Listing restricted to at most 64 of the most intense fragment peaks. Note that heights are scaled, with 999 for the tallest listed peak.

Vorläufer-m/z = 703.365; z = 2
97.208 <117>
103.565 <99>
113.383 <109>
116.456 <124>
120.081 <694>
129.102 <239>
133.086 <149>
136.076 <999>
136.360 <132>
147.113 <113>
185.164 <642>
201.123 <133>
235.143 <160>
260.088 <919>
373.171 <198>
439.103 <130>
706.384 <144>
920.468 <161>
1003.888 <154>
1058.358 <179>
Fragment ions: 129.10 y1-H2O, 147.11 y1, 201.12 y2-NH3, 260.09 b3, 373.17 b4, 706.38 y6, 920.47 y8
Putative peptide: SGDLIDVVLEM[+15.9949]AK, probability 90%
Intensity explained: 34%
Backbone bonds with an ion: 5 of 12
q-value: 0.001

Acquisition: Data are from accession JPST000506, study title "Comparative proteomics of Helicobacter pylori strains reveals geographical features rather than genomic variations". Sample conditions: organism: Helicobacter pylori. Proteins were digested with trypsin.